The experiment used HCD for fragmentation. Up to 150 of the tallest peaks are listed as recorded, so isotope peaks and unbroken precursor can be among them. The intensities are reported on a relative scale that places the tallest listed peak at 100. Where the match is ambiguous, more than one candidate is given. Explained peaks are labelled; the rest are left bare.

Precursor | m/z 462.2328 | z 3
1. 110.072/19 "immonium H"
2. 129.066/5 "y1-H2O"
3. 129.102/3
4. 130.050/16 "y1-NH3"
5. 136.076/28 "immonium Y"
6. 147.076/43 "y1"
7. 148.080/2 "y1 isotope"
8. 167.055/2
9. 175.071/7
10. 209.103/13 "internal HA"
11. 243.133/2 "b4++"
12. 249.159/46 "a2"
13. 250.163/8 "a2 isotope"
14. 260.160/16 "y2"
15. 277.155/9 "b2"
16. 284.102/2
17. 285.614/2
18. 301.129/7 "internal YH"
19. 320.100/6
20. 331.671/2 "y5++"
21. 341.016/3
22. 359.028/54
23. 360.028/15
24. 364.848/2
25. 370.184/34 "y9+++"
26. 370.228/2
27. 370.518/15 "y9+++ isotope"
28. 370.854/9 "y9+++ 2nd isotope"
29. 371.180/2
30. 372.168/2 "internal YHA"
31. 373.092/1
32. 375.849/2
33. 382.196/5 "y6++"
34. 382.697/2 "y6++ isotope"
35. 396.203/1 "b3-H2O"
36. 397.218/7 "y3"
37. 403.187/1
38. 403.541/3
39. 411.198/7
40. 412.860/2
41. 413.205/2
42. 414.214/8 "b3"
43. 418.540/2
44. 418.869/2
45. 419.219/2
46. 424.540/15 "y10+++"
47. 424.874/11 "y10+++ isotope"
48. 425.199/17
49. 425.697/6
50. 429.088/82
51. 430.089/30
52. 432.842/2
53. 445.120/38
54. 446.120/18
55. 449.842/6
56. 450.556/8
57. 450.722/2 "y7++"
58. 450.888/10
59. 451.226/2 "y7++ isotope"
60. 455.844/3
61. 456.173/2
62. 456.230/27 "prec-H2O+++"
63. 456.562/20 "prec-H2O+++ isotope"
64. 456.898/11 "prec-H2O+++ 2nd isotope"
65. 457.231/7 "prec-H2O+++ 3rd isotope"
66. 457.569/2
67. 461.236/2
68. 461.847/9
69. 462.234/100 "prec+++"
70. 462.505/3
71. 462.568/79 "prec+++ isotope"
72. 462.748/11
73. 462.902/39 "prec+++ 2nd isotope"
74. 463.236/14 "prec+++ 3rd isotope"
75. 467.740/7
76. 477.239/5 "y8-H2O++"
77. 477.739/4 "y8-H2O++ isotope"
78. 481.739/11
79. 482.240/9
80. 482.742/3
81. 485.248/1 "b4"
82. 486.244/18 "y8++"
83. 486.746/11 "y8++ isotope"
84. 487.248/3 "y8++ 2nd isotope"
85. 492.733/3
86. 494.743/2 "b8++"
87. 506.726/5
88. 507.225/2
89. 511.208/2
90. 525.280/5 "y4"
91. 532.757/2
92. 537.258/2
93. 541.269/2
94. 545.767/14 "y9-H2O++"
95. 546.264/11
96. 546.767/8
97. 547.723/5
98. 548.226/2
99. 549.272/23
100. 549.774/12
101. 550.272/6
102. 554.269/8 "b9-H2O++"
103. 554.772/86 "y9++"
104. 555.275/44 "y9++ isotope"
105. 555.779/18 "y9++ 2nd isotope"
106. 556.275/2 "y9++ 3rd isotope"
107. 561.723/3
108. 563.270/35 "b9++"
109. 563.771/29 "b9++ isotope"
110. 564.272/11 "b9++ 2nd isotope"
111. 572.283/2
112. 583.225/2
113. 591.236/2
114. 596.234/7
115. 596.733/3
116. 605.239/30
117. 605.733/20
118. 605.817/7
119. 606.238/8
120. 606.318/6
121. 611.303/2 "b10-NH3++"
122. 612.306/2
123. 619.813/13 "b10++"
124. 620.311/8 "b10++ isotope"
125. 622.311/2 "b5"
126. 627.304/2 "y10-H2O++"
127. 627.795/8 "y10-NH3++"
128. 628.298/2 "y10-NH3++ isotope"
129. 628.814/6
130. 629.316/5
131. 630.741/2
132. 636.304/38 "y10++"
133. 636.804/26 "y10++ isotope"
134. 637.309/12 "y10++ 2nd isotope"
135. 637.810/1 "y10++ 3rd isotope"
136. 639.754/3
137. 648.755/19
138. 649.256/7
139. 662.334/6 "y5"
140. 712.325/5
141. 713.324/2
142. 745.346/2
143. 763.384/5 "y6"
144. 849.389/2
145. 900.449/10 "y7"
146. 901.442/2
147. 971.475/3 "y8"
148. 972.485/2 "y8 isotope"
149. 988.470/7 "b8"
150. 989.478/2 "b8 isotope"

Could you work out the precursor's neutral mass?
1383.677 Da, the result of (m/z minus 1.00728) times 3.

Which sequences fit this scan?
LYHAHTHQHLQ
Conf.: 99%